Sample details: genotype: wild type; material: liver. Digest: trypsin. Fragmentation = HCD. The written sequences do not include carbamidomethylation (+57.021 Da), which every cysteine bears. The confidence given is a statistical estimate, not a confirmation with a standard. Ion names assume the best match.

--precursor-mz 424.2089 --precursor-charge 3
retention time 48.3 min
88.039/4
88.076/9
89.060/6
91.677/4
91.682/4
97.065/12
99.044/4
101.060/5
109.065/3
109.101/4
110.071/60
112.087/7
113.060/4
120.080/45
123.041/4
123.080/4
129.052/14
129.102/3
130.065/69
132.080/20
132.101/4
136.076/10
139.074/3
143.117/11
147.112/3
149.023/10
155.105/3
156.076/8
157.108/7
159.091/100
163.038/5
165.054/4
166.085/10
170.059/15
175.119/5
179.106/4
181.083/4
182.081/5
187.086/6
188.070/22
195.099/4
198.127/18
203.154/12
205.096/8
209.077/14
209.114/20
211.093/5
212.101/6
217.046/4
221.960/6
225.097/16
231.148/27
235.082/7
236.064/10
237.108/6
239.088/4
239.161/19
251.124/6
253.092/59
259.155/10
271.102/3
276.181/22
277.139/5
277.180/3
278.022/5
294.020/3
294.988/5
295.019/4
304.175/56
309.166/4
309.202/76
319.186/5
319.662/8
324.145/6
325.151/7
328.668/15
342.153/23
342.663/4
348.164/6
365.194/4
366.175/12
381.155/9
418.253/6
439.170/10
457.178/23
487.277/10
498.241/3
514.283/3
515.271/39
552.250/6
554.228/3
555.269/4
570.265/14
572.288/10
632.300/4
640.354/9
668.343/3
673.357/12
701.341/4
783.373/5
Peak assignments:
m/z 205.10: y1 +W
m/z 342.15: y2 +H
m/z 457.18: y3 +D
m/z 570.27: y4 +L
m/z 304.18: b2 +RF
m/z 515.27: b4 +PN
m/z 701.34: b5 +W
m/z 187.09: y1-H2O
m/z 324.15: y2-H2O
m/z 439.17: y3-H2O
m/z 552.25: y4-H2O
m/z 498.24: b4-NH3
m/z 342.66: b5-NH3²⁺
m/z 276.18: a2
m/z 487.28: a4
m/z 673.36: a5
m/z 366.18: int(LDH)
m/z 88.04: Imm-D
m/z 110.07: Imm-H
m/z 112.09: Imm-R-NH3
m/z 120.08: Imm-F
m/z 159.09: Imm-W
Leading candidate: RFPNWLDHW
Posterior probability: 99%
Other possibilities: none close
PTMs: none; Molecular formula: C62H79N17O13; Monoisotopic mass: 1269.6043 Da; Share of listed intensity explained: 38%; Peptide ends: one end was not made by the enzyme